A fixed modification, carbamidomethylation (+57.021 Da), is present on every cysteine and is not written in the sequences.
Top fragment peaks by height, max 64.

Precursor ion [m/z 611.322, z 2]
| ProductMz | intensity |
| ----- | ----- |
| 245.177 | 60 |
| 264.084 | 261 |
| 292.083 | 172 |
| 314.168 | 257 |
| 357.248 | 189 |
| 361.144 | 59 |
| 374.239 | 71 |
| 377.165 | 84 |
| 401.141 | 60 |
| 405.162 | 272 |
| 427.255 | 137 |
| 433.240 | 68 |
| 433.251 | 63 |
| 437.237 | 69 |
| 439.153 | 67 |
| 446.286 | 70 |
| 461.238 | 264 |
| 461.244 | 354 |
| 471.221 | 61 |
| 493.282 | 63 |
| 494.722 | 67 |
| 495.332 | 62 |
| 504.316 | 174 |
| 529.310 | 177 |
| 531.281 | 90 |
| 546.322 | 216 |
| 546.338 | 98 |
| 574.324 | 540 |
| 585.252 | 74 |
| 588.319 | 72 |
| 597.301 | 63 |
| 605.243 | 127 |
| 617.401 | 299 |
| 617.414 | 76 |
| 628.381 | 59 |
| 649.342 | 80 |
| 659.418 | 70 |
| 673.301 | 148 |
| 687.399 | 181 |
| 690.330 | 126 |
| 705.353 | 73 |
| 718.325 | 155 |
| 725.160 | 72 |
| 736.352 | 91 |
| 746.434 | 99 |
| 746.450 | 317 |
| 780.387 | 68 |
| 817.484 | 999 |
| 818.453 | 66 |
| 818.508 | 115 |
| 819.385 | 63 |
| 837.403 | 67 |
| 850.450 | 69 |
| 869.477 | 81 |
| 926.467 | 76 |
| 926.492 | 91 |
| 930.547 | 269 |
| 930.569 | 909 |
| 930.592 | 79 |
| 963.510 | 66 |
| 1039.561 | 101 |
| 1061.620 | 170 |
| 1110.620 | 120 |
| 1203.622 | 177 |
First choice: CMIAEIFLPK (99%)
Mods: only the fixed ones
Calculated monoisotopic mass: 1220.6297 Da
Matched intensity: 50%
Measured neutral mass: 1220.629 Da
Stretches of unproven order: L8-K10
Peak assignments: 264.084 [a2], 292.083 [b2], 314.168 [int(IAE)], 357.248 [y3], 377.165 [a3], 405.162 [b3], 427.255 [int(IAEI)], 461.238 [int(AEIF)], 504.316 [y4], 605.243 [b5], 617.401 [y5], 690.330 [a6], 718.325 [b6], 746.450 [y6], 817.484 [y7], 930.569 [y8], 1061.620 [y9]

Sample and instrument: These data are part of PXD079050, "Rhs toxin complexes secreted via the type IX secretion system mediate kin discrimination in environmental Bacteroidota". Sample origin: Chryseobacterium nematophagum. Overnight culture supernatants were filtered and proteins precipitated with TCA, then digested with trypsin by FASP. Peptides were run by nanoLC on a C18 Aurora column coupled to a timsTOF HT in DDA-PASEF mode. Sample conditions: material: culture supernatant (secreted proteins); genotype: wild type; time: overnight culture; extract: TCA precipitation. Proteins were digested with trypsin. The data come from timsTOF HT.